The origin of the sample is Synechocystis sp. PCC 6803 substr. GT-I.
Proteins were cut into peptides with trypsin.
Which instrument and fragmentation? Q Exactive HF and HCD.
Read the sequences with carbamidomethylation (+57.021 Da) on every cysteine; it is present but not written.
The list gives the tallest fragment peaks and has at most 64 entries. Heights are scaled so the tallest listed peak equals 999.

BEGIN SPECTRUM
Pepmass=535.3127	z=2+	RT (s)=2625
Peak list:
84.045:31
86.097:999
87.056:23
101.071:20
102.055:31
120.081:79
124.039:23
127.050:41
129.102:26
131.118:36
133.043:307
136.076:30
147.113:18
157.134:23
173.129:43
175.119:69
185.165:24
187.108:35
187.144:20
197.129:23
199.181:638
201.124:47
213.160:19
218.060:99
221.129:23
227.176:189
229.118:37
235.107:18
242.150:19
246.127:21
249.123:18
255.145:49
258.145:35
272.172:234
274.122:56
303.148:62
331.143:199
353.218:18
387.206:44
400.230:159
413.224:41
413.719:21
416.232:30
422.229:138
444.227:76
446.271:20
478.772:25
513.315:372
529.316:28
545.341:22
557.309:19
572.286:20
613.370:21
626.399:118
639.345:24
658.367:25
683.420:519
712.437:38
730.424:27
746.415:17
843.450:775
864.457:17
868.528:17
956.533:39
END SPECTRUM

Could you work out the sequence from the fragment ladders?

The precursor sits at m/z 535.3127 with charge 2+, so the neutral mass is 1068.611 Da.

y series (read from the C-terminus; start 19.018, water plus a proton):
y1 175.119: +156.101 = R
y2 272.172: +97.053 = P
y3 400.230: +128.058 = Q
y4 513.315: +113.085 = L/I
y5 626.399: +113.084 = L/I
y6 683.420: +57.021 = G
y7 843.450: +160.030 = C(+57.02)
y8 956.533: +113.083 = L/I
What remains between the final y ion and the whole peptide (MH+)? 113.09 = L/I

b ions in order from the N-terminus, measured from a proton (1.007):
b2 227.176: +226.169 = maybe L/I + L/I
b3 387.206: +160.030 = C(+57.02)
b4 444.227: +57.021 = G
b5 557.309: +113.082 = L/I

For the matched peptide, LLCGILQPR, the calculated mass is 1068.611 Da. These steps cannot tell L from I.

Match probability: 99%
Marked peaks:
* 84.045 = imm(Q-NH3)
* 86.097 = imm(L/I)
* 101.071 = imm(Q)
* 133.043 = imm(C(cam))
* 175.119 = y1
* 199.181 = a2
* 218.060 = internal CG
* 227.176 = b2
* 242.150 = internal LQ
* 246.127 = internal LC-CO
* 255.145 = y2-NH3
* 272.172 = y2
* 274.122 = internal LC
* 331.143 = internal LCG
* 387.206 = b3
* 400.230 = y3
* 413.719 = y7-NH3++
* 416.232 = a4
* 422.229 = y7++
* 444.227 = b4
* 478.772 = y8++
* 513.315 = y4
* 529.316 = a5
* 557.309 = b5
* 626.399 = y5
* 683.420 = y6
* 843.450 = y7
* 956.533 = y8